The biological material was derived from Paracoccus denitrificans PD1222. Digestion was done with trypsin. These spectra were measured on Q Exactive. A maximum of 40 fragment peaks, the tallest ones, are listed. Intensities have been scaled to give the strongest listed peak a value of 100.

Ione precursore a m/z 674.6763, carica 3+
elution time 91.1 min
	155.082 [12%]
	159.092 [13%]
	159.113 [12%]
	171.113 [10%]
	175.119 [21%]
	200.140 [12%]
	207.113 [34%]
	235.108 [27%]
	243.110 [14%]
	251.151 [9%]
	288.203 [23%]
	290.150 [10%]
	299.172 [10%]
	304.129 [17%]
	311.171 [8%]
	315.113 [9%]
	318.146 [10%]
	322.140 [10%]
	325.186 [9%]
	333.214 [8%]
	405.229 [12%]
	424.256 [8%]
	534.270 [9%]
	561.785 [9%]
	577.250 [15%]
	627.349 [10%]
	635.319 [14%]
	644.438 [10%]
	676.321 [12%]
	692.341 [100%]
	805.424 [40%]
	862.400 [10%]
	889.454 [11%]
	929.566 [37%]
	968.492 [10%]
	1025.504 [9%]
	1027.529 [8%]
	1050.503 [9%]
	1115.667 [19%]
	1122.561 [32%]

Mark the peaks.
175.119 y1; 405.229 y3; 534.270 y4; 635.319 y5; 692.341 y6; 805.424 y7; 968.492 y8; 1025.504 y9; 1122.561 y10; 561.785 y10++; 627.349 b7; 325.186 b4-H2O; 424.256 b5-H2O; 155.082 int(PG); 171.113 int(GI); 299.172 int(NAI); 315.113 int(C(cam)PG); 318.146 int(PGY)

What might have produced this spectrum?
AGITVNAIC(cam)PGYIGTEMVR
Conf.: near certain, 99%
Apparently also in the isolation window: YASVGDIIVVSVK, 2+, precursor 675.39. Ions: 235.108 b2; 322.140 b3; 333.214 y3; 644.438 y6; 929.566 y9; 1115.667 y11